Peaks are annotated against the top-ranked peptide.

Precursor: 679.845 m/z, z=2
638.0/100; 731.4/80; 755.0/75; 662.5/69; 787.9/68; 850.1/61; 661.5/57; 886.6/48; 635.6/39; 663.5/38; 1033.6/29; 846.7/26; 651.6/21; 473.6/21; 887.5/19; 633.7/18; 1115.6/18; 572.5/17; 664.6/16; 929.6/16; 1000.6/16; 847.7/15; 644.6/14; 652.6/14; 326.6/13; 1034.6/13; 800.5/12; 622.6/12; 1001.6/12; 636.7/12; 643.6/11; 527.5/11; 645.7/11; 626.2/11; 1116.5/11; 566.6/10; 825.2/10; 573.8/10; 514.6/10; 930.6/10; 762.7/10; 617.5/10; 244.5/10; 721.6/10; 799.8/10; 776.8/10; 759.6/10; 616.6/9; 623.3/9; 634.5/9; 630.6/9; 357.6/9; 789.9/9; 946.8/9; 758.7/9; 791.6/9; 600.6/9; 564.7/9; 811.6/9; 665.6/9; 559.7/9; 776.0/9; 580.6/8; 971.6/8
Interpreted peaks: b5 (572.5), y11^2 (622.6), b7 (800.5), y8 (886.6), y8 iso1 (887.5), b8 (929.6), b8 iso1 (930.6), b9 (1000.6), b9 iso1 (1001.6), y9 (1033.6), y9 iso1 (1034.6), b10 (1115.6), b10 iso1 (1116.5)
Matches: {"DPLFVDLEADPK": "fairly confident"}
Elemental formula: C62H95N13O21 | Monoisotopic mass: 1357.6765 Da | Cleavages seen: 8 of 11 | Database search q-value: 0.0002 | Source protein: YbaK/aminoacyl-tRNA synthetase-associated domain-containing protein (CHLRE_10g425950v5, A0A2K3D9I0) | Protein positions: 158-169 | Organism: Chlamydomonas reinhardtii | Measured neutral mass: 1357.675 Da

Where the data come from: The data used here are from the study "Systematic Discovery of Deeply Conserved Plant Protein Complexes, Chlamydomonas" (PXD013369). The sample analysed here came from Chlamydomonas reinhardtii. Conditions of this sample: run type: fraction series; material: whole cells; fraction: 50. The peptides result from digestion with trypsin. Fragmentation was done with CID. Expect fragment mass errors of up to 0.5 m/z.